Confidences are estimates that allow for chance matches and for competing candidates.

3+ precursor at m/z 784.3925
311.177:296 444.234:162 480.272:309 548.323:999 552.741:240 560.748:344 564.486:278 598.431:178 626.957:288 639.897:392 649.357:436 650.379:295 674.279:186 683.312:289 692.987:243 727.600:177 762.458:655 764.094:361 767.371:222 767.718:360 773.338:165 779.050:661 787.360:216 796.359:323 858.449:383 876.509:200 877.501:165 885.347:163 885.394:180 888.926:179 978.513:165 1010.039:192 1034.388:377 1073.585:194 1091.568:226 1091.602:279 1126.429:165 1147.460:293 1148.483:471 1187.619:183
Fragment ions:
* 548.323 = y4
* 649.357 = y5
* 762.458 = y6
* 876.509 = y7
* 1091.568 = y9
* 1034.388 = b8
* 1147.460 = b9
* 480.272 = y8-H2O^2+
* 1073.585 = y9-H2O
* 1187.619 = y10-NH3
* 650.379 = y11-H2O^2+
* 858.449 = y14-NH3^2+
Best match: MKDDEWNDIINTNLTPIYR, probability 0.90
Modifications: none; Precursor error: +12.5 ppm; Matched intensity: 38%; Bonds covered: 7 of 18; Precursor neutral mass: 2350.156 Da

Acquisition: Sample conditions: organism: Vibrio parahaemolyticus; strain: RIMD2210633. Proteolysis: trypsin.